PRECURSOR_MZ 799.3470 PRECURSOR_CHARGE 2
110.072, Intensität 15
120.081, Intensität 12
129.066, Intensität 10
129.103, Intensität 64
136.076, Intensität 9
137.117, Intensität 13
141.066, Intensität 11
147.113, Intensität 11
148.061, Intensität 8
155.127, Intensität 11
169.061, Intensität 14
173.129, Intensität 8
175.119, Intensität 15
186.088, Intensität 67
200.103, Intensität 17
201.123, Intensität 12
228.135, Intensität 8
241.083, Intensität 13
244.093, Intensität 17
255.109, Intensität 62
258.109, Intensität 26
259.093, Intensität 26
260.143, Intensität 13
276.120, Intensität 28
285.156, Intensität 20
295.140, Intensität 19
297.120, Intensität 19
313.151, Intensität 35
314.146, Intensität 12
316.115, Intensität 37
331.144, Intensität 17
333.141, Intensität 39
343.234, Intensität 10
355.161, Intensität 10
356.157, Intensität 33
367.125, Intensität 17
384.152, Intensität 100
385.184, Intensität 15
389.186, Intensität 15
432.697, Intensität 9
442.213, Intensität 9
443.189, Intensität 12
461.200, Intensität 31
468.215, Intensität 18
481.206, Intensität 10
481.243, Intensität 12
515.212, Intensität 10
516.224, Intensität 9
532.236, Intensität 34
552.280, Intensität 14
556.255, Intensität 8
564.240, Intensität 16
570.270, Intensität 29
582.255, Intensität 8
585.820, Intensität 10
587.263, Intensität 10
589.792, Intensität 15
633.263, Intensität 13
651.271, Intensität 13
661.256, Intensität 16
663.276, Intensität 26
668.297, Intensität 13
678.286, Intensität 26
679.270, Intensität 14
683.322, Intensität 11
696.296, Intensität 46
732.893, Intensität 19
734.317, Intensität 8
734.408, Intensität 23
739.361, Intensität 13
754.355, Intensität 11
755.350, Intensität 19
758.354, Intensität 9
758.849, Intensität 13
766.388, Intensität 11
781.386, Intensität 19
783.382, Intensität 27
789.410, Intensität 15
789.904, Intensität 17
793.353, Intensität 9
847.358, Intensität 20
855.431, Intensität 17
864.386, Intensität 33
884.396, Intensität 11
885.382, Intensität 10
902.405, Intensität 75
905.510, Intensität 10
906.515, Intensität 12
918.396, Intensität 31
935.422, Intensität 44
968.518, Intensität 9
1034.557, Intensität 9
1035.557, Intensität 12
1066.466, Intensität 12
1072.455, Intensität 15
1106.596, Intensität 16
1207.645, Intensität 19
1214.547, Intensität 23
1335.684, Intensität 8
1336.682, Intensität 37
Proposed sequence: (+26.02)-GGNEPTNPAAMAQGQE, 55%
Ion assignments:
148.061 → y1 +E
276.120 → y2 +Q
333.141 → y3 +G
461.200 → y4 +Q
532.236 → y5 +A
663.276 → y6 +M
734.317 → y7 +A
902.405 → y9 +PA
1214.547 → y12 +PTN
141.066 → b2 +(+26.02)-GG
255.109 → b3 +N
384.152 → b4 +E
481.206 → b5 +P
582.255 → b6 +T
696.296 → b7 +N
793.353 → b8 +P
864.386 → b9 +A
935.422 → b10 +A
1066.466 → b11 +M
258.109 → y2-18
259.093 → y2-17
316.115 → y3-17
443.189 → y4-18
515.212 → y5-17
884.396 → y9-18
885.382 → y9-17
367.125 → b4-17
564.240 → b6-18
678.286 → b7-18
679.270 → b7-17
847.358 → b9-17
918.396 → b10-17
356.157 → a4
668.297 → a7
186.088 → internal QG
200.103 → internal AQ
244.093 → internal NE
295.140 → internal PTN-18
313.151 → internal PTN
314.146 → internal QGQ
331.144 → internal MAQ
385.184 → internal AQGQ
442.213 → internal PAAMA
481.243 → internal PTNPA
552.280 → internal PTNPAA
570.270 → internal PAAMAQ

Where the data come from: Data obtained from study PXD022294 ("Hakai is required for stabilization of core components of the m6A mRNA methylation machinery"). The biological source of the sample is Drosophila melanogaster. The sample: strain: S2R+; material: cells; silac mix: Hakai knockdown (heavy) vs lacZ control knockdown (light), forward. The proteins had been digested by trypsin. Instrument: Q Exactive Plus (fragmentation by HCD).